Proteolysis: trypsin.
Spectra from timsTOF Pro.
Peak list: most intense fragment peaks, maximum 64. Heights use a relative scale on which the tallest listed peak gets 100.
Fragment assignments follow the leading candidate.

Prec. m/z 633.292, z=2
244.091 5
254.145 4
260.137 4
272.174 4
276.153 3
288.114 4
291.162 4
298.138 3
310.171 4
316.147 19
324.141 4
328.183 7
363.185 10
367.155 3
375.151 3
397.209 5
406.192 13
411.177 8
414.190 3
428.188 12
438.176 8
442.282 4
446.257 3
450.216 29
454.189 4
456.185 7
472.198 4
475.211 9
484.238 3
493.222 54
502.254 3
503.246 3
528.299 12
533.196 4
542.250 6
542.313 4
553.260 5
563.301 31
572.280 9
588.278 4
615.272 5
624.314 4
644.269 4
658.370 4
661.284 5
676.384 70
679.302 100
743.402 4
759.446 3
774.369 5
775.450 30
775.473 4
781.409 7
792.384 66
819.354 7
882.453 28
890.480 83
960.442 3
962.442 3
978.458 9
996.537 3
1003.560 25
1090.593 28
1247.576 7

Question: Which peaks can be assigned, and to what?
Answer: [(291.162, "y3 +GSK"), (406.192, "y4 +D"), (493.222, "y5 +S"), (679.302, "y6 +W"), (792.384, "y7 +L"), (978.458, "y8 +W"), (288.114, "b3 +EGT"), (475.211, "y5-H2O"), (661.284, "y6-H2O"), (774.369, "y7-H2O"), (960.442, "y8-H2O"), (456.185, "b4-H2O")]

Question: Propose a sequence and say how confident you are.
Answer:
#1 EGTWLWSDGSK, probability 99%
Probable co-eluting peptide: SSSLDVLLSSEK [z=2] - y2 276.153, y3 363.185, y4 450.216, y5 563.301, y6 676.384, y7 775.450, y8 890.480, y9 1003.560, y10 1090.593